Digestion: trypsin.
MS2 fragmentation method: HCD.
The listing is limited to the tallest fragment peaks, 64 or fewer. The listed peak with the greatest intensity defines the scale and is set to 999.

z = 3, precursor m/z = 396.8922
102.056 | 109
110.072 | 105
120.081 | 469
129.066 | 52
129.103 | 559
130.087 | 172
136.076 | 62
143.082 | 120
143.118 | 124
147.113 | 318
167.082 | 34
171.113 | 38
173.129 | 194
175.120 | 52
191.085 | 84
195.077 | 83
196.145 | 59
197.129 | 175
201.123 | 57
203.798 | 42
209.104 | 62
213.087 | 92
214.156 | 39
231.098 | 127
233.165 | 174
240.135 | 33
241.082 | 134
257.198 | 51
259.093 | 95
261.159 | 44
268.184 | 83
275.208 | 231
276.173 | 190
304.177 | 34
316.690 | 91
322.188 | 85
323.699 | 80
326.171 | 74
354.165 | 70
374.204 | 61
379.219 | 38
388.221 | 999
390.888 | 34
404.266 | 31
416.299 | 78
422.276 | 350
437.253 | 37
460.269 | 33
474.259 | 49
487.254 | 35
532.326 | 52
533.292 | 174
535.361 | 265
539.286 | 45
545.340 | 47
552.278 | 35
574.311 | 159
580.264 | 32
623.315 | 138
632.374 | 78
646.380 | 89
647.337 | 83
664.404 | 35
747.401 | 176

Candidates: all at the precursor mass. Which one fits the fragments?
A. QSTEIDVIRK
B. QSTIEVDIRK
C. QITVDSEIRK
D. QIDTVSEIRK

Selected: C, QITVDSEIRK.

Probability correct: 99%
Ion assignments:
147.11	y1
416.30	y3
545.34	y4
632.37	y5
316.69	y5++
747.40	y6
374.20	y6++
474.26	y8++
129.10	y1-H2O
130.09	y1-NH3
326.17	b3-NH3
539.29	b5-H2O
214.16	a2
390.89	p-H2O+++
102.06	imm. E